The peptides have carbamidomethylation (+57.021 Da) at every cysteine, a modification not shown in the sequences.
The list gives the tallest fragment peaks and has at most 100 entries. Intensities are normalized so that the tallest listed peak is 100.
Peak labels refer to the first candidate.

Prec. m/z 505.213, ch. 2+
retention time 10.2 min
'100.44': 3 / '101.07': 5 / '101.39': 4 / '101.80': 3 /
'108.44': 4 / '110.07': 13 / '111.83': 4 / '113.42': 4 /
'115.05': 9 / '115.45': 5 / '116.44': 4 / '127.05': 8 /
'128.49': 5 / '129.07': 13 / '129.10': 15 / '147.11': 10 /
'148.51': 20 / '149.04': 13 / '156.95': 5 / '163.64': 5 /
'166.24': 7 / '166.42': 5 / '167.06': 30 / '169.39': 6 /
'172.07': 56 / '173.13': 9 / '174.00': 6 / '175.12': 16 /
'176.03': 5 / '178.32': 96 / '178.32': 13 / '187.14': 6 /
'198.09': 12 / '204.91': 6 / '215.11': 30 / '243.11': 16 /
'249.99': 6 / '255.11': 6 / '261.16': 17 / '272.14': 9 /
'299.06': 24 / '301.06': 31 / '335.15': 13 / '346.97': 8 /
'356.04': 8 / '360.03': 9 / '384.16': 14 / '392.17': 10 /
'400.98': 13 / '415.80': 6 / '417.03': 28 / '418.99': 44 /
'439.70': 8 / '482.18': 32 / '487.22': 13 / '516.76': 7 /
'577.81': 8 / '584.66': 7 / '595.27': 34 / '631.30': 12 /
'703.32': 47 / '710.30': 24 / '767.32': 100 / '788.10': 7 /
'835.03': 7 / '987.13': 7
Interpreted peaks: 175.12 y1 +R, 335.15 y2 +C, 482.18 y3 +M[+15.9949], 595.27 y4 +L, 710.30 y5 +D, 767.32 y6 +G, 384.16 y6 2+, 115.05 b2 +GG, 172.07 b3 +G, 243.11 b4 +A, 703.32 y6-CH4SO, 215.11 a4
Peptide: GGGAGDLM[+15.9949]CR
Probability correct: 0.99
Close rivals: none found
Mods: oxidation on M8; Chemical formula: C37H64N14O15S2; Monoisotopic mass: 1008.4117 Da; Explained intensity: 38%; Bonds covered: 8 of 9; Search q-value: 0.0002; Observed mass: 1008.411 Da

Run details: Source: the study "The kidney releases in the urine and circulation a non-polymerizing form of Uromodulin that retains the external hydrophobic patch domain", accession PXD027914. Conditions of this sample: organism: Homo sapiens; method: Orbitrap Fusion Lumos, trypsin digest, EThcD. Proteins were subjected to digestion with trypsin. Fragmentation | HCD.